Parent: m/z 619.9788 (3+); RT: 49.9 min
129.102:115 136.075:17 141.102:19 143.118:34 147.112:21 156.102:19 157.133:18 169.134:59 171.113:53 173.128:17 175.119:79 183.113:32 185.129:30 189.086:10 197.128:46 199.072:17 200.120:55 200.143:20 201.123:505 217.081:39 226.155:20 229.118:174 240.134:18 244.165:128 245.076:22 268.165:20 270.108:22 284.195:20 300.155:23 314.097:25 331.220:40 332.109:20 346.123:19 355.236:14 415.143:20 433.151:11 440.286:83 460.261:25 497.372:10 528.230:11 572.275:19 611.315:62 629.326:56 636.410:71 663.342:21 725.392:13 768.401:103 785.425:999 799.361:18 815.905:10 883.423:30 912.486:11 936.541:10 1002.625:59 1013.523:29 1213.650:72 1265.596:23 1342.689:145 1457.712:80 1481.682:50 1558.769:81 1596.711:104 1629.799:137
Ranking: {"DLATDESIIDPVEERR": "very strong"}
PTMs: none | Molecular formula: C77H128N22O31 | Monoisotopic mass: 1856.9116 Da | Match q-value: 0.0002 | Source protein: Moesin/ezrin/radixin homolog 1 (LOC412799, A0A7M7LRJ2) | Position in protein: 501-516 | Precursor neutral mass: 1856.915 Da | Residues whose order the peaks leave open: D1-L2, S7-I8, I9-D10, P11-E13
Matched peaks:
- 157.133: int(LA-CO)
- 169.134: int(PV-CO)
- 175.119: y1
- 185.129: int(LA)
- 189.086: int(TD-CO)
- 197.128: int(PV)
- 199.072: int(TD-H2O)
- 201.123: a2
- 217.081: int(TD)
- 229.118: b2
- 245.076: int(DE)
- 300.155: b3
- 314.097: int(DES-H2O)
- 331.220: y2
- 332.109: int(DES)
- 346.123: int(TDE)
- 460.261: y3
- 572.275: y4-NH3
- 611.315: int(PVEER)
- 663.342: y11-NH3^2
- 768.401: y6-NH3
- 785.425: y6
- 883.423: y7-NH3
- 1013.523: y8
- 1213.650: y10
- 1342.689: y11
- 1457.712: y12
- 1558.769: y13
- 1629.799: y14

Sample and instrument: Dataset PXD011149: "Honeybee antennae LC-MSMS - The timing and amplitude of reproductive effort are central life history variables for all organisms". Sample source (organism): Apis mellifera. Proteins were subjected to digestion with trypsin. Tandem mass spectra were obtained on Q Exactive.